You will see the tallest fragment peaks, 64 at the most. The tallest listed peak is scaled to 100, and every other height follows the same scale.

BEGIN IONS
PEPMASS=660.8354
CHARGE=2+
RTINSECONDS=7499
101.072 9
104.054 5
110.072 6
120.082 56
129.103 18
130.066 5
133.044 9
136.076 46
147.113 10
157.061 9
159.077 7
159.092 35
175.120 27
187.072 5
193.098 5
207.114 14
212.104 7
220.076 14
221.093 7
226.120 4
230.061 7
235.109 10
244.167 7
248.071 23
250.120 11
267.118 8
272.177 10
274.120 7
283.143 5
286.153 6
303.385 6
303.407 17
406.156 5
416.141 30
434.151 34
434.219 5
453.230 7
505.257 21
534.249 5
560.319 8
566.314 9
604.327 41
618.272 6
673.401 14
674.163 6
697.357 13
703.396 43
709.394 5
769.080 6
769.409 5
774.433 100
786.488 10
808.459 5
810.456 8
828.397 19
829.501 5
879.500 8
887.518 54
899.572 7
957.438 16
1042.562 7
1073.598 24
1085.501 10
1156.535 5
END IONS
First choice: C(cam)SWLAVVAMQR, 99%
Modified residues: carbamidomethylation on C1 | Molecular formula: C57H93N17O15S2 | Monoisotopic mass: 1319.6478 Da | Mass error: +6.4 ppm | Intensity explained: 53% | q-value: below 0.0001 | From protein: Farnesyl pyrophosphate synthase (Fpps, Q7KN61) | Precursor neutral mass: 1319.656 Da
Fragment ions:
175.12 y1 +R
434.22 y3 +MQ
505.26 y4 +A
604.33 y5 +V
703.40 y6 +V
774.43 y7 +A
887.52 y8 +L
1073.60 y9 +W
248.07 b2 +C(cam)S
434.15 b3 +W
618.27 b5 +LA
286.15 y2-NH3
230.06 b2-H2O
416.14 b3-H2O
133.04 a1
220.08 a2
406.16 a3
274.12 internal SW
101.07 immonium Q
104.05 immonium M
159.09 immonium W
Looks chimeric with: YAQEMMLFMR/2 at m/z 660.30, with b2 235.11, y3 453.23, y4 566.31, y5 697.36, y6 828.40, y7 957.44, y8 1085.50, y9 1156.54

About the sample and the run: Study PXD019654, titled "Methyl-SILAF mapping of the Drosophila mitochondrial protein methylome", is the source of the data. Derived from Drosophila melanogaster. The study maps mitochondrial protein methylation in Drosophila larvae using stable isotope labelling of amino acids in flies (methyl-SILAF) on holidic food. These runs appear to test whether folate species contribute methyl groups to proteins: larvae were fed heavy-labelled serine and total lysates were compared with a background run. Protease for the digest: trypsin. The spectra were recorded with HCD fragmentation.